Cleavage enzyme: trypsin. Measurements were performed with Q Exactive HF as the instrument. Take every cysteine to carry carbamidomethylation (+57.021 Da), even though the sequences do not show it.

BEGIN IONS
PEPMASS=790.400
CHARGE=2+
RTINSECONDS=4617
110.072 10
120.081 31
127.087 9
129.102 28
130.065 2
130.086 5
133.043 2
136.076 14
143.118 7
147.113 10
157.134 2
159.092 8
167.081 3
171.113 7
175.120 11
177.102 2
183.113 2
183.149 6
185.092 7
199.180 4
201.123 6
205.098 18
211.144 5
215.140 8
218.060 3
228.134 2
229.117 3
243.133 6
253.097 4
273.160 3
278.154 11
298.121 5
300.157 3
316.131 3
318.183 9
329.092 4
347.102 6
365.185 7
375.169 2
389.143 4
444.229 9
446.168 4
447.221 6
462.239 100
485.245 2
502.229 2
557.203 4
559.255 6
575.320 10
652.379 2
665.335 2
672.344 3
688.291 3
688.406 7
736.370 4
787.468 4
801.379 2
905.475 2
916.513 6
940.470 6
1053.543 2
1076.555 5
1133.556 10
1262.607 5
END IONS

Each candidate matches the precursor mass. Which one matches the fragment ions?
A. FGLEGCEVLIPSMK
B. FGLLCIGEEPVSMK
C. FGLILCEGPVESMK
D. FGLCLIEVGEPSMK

Candidate A, FGLEGCEVLIPSMK. b and y ions with a match: 14 for A, 6 for B, 6 for C and 7 for D.

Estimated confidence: 99%
Fragment ions: 147.11 = y1 +K | 278.15 = y2 +M | 365.19 = y3 +S | 462.24 = y4 +P | 575.32 = y5 +I | 688.41 = y6 +L | 787.47 = y7 +V | 916.51 = y8 +E | 1076.56 = y9 +C | 1133.56 = y10 +G | 1262.61 = y11 +E | 205.10 = b2 +FG | 318.18 = b3 +L | 447.22 = b4 +E | 129.10 = y1-H2O | 130.09 = y1-NH3 | 444.23 = y4-H2O | 177.10 = a2 | 143.12 = internal-GL-CO | 167.08 = internal-PS-H2O | 171.11 = internal-GL | 183.15 = internal-IP-CO | 185.09 = internal-PS | 201.12 = internal-EV-CO | 211.14 = internal-IP | 215.14 = internal-LE-CO | 218.06 = internal-GC | 229.12 = internal-EV | 243.13 = internal-LE | 298.12 = internal-PSM-H2O | 300.16 = internal-GLE | 316.13 = internal-PSM | 329.09 = internal-EGC-H2O | 347.10 = internal-EGC | 446.17 = internal-GCEV | 120.08 = immonium F | 133.04 = immonium C(cam)